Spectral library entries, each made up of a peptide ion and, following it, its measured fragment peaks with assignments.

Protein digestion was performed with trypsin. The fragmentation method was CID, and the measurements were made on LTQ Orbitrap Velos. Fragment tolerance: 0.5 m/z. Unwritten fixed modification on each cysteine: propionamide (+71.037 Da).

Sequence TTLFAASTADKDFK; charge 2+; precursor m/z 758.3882
> 276.10;5% y2-H2O
> 281.07;4%
> 294.12;35% y2
> 295.12;4%
> 298.08;10% b3-H2O
> 332.21;3%
> 409.23;7% y3
> 445.27;4% b4-H2O
> 463.37;4% b4
> 498.39;9%
> 516.26;9% b5-H2O
> 519.36;4% y4-H2O
> 527.40;5% y10^2
> 537.32;19% y4
> 538.40;4% y4 isotope
> 569.32;9%
> 587.30;11% b6-H2O
> 601.01;34% y11^2
> 605.20;5% b6
> 652.36;8% y5
> 656.44;4%
> 657.54;46% y12^2
> 697.62;5%
> 704.36;5%
> 707.76;6%
> 713.48;13%
> 723.34;18% y6
> 724.38;8% y6 isotope
> 727.63;14%
> 731.63;3%
> 736.48;11%
> 740.24;20%
> 741.08;12%
> 748.67;9%
> 749.38;20% precursor-H2O^2
> 750.01;11%
> 824.50;22% y7
> 825.46;7% y7 isotope
> 846.38;3% b9-H2O
> 858.54;6%
> 893.45;4% y8-H2O
> 907.57;4%
> 911.46;61% y8
> 912.48;25% y8 isotope
> 961.61;4% b10-H2O
> 964.47;7% y9-H2O
> 979.45;10% b10
> 982.51;67% y9
> 983.51;26% y9 isotope
> 1021.59;3%
> 1035.65;4% y10-H2O
> 1053.57;58% y10
> 1054.54;24% y10 isotope
> 1200.64;22% y11
> 1201.73;22%
> 1204.63;4% b12-H2O
> 1205.72;5% b12-NH3
> 1222.63;100% b12
> 1223.63;57% b12 isotope
> 1313.79;4% y12
> 1314.75;5%
> 1369.67;16% b13
> 1370.68;9% b13 isotope
> 1387.72;3%
Estimated confidence: almost certain

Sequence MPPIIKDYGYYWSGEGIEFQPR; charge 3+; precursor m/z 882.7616
> 272.13;9% y2
> 400.33;11% y3
> 547.35;23% y4
> 552.24;11% b5
> 676.32;64% y5
> 677.31;21% y5 isotope
> 735.04;9% y12^2
> 750.65;9%
> 764.58;14% b12^2
> 789.41;23% y6
> 790.52;9% y6 isotope
> 793.69;9%
> 806.77;10%
> 807.82;18%
> 808.61;16%
> 833.37;11%
> 836.30;9%
> 839.44;44% y21^3
> 846.44;55% y7
> 847.50;34% y7 isotope
> 848.56;11%
> 870.71;9%
> 900.79;10% b15^2
> 901.56;9%
> 929.75;18% b16^2
> 961.74;13%
> 972.57;9%
> 975.54;17% y8
> 976.67;19%
> 977.67;12%
> 986.24;53% b17^2
> 987.02;13%
> 993.51;14%
> 1032.57;48% y9
> 1033.57;25% y9 isotope
> 1043.89;9%
> 1044.69;10%
> 1045.47;14%
> 1048.59;12%
> 1050.80;39% b18^2
> 1051.57;12%
> 1052.62;12%
> 1086.85;10%
> 1104.44;9% y18^2
> 1119.55;46% y10
> 1120.57;24% y10 isotope
> 1124.33;24% b19^2
> 1125.07;11%
> 1130.90;54%
> 1131.90;27%
> 1156.83;11%
> 1178.83;20%
> 1179.73;18%
> 1188.32;64% b20^2
> 1189.12;31%
> 1200.84;11%
> 1209.85;100% y20^2
> 1210.56;33%
> 1250.44;9%
> 1258.45;16% y21^2
> 1305.77;10% y11
> 1306.68;10% y11 isotope
> 1341.62;19% b11
> 1342.69;10% b11 isotope
Estimated confidence: almost certain

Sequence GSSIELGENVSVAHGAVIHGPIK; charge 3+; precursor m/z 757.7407
> 280.93;4%
> 327.08;3%
> 429.11;2%
> 456.25;2%
> 550.77;4%
> 551.49;3%
> 569.35;6%
> 570.41;2%
> 587.31;6% b6
> 588.27;2% b6 isotope
> 600.04;6%
> 601.11;4%
> 626.42;3%
> 635.76;2%
> 642.54;3%
> 643.58;8%
> 644.44;3%
> 664.13;3%
> 675.18;2%
> 679.95;2%
> 681.01;6%
> 692.69;5%
> 693.61;4%
> 698.37;4%
> 704.01;25%
> 710.07;9% y21^3
> 712.25;2%
> 713.39;3%
> 716.25;4%
> 723.39;4%
> 724.62;5%
> 725.53;9%
> 726.51;4%
> 727.55;3%
> 728.51;3%
> 729.67;2%
> 731.64;3%
> 732.71;3%
> 734.96;2%
> 736.09;5%
> 737.40;6%
> 739.75;6%
> 740.51;21%
> 741.40;9%
> 742.59;5%
> 745.72;21%
> 746.59;12%
> 748.74;14%
> 749.66;7%
> 814.68;17% y16^2
> 815.60;4%
> 833.84;4%
> 834.71;4%
> 843.17;100% y17^2
> 844.08;34%
> 891.20;3%
> 899.70;53% y18^2
> 900.59;24%
> 955.22;7%
> 956.23;4%
> 964.28;60% y19^2
> 965.11;25%
> 1020.84;6%
> 1021.64;3%
Estimated confidence: almost certain

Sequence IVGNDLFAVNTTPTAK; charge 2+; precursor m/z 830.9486
> 383.15;6%
> 398.21;9% y4-H2O
> 416.21;55% y4
> 417.21;8% y4 isotope
> 482.24;7% b5-NH3
> 496.23;9%
> 499.21;16% b5
> 517.31;21% y5
> 567.30;7%
> 595.34;17% b6-NH3
> 597.33;8%
> 612.33;11% b6
> 618.31;19% y6
> 700.35;8%
> 714.40;16% y7-H2O
> 715.55;16%
> 716.54;16%
> 725.11;22% y14^2
> 731.68;9%
> 732.45;89% y7
> 733.45;22% y7 isotope
> 741.36;5% b7-H2O
> 742.40;28% b7-NH3
> 743.39;8% b7-NH3 isotope
> 759.42;11% b7
> 774.29;9%
> 774.97;6%
> 799.48;6%
> 800.31;5%
> 804.75;7%
> 812.79;17%
> 813.61;61%
> 814.48;16%
> 816.57;6%
> 822.45;93%
> 884.52;8% y9-H2O
> 902.52;100% y9
> 903.54;37% y9 isotope
> 911.60;7% b9-H2O
> 912.52;14% b9-NH3
> 929.60;26% b9
> 930.54;10% b9 isotope
> 977.45;9%
> 1032.57;7% y10-NH3
> 1043.55;6% b10
> 1048.57;14%
> 1049.62;86% y10
> 1050.61;44% y10 isotope
> 1139.62;6%
> 1144.60;9% b11
> 1145.57;6%
> 1149.55;15%
> 1162.67;27% y11
> 1163.65;14% y11 isotope
> 1210.73;7%
> 1227.61;16% b12-H2O
> 1228.71;19% b12-NH3
> 1229.82;6% b12-NH3 isotope
> 1245.65;22% b12
> 1246.67;8% b12 isotope
> 1277.70;8% y12
> 1278.80;7% y12 isotope
> 1448.75;19% y14
> 1449.73;16% y14 isotope
Estimated confidence: almost certain

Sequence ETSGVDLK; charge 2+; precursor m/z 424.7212
> 143.05;14%
> 147.13;1%
> 171.06;14%
> 172.14;1%
> 175.11;2%
> 228.15;3%
> 260.28;4% y2
> 282.17;2%
> 285.14;2%
> 304.16;4%
> 309.71;2% y6^2
> 330.62;1%
> 339.23;22%
> 357.19;7%
> 375.24;55% y3 or b4
> 381.42;1%
> 392.56;2%
> 395.59;2%
> 396.25;4%
> 397.68;8%
> 406.77;21%
> 407.85;2%
> 409.97;1%
> 413.21;5%
> 415.43;71% precursor-H2O^2
> 416.26;4%
> 418.00;1%
> 428.20;4%
> 435.24;10%
> 436.25;3%
> 450.24;2%
> 456.24;43% b5-H2O
> 474.39;2%
> 527.20;1%
> 531.38;5% y5
> 544.39;2%
> 563.30;5%
> 564.41;1%
> 571.19;2% b6-H2O
> 587.43;1%
> 589.31;2% b6
> 606.37;2%
> 607.44;1%
> 618.39;5% y6
> 620.35;9%
> 621.34;2%
> 632.42;4%
> 633.43;1%
> 655.41;1%
> 673.29;3%
> 677.36;100%
> 678.35;31%
> 679.34;2%
> 684.36;2% b7-H2O
> 719.52;1%
Estimated confidence: almost certain